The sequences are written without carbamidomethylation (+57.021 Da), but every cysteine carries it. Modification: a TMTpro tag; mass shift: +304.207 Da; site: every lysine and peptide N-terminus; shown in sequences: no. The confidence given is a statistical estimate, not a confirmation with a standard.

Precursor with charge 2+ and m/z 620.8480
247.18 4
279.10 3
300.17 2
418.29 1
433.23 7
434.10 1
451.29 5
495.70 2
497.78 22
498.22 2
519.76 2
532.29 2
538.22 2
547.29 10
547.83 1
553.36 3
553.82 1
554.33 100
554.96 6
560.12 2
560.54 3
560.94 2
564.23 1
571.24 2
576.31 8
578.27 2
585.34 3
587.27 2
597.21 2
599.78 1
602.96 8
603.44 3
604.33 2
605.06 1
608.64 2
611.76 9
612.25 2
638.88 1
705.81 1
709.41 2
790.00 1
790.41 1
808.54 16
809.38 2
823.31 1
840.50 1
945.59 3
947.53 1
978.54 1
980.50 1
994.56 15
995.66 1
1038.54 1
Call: LAGYVWLD 95%
Modifications: only the fixed ones; Explained intensity: 21%; Bonds covered: 3 of 7; Observed mass: 1239.681 Da
Explained peaks: 247.18: y2, 433.23: y3, 434.10: y3 isotope, 532.29: y4, 611.76: prec-H2O++, 709.41: b4, 808.54: b5, 809.38: b5 isotope, 994.56: b6, 995.66: b6 isotope

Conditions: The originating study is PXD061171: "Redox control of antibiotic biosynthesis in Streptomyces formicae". Source species: Streptomyces formicae. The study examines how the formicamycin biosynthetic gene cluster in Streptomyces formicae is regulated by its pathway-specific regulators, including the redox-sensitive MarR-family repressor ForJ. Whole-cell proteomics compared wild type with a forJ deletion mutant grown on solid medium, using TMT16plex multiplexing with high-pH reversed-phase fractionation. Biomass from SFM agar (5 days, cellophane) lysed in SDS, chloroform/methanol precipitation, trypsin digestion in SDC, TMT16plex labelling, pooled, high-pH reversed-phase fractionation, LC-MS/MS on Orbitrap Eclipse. Experimental condition: material: whole-cell biomass; medium: SFM agar; time: 5 days growth. Digestion enzyme: trypsin. Acquisition details: instrument Orbitrap Eclipse, fragmentation CID. The fragment scans are low resolution (about ±0.5 m/z).